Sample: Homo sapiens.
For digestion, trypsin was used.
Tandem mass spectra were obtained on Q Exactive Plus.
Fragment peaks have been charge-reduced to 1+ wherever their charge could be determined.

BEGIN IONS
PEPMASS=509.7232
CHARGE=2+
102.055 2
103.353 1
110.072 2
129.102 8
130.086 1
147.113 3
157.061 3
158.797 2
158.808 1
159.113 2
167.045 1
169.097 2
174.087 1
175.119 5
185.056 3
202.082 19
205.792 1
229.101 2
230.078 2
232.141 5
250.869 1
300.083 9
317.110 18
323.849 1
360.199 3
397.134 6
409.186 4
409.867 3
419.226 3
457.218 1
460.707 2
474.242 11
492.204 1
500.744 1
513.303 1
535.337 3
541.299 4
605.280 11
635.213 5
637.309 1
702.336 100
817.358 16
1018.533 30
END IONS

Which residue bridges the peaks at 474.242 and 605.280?
Spacing 131.038 -> methionine (M), residue mass 131.040.

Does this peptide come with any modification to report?
No, none.

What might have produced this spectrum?
1. SNDPMNQGR: 99%

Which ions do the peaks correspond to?
174.087: a_2, 175.119: y_1, 185.056: b_2-NH3, 202.082: b_2, 229.101: int. PM, 230.078: int. ND, 232.141: y_2, 300.083: b_3-NH3, 317.110: b_3, 360.199: y_3, 397.134: b_4-NH3, 409.186: y_7++, 457.218: y_4-NH3, 474.242: y_4, 605.280: y_5, 702.336: y_6, 817.358: y_7

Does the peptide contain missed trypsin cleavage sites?
Missed sites: 0.

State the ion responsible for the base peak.
m/z 702.336 corresponds to y_6, i.e. the last 6 residues (PMNQGR), charge 1+.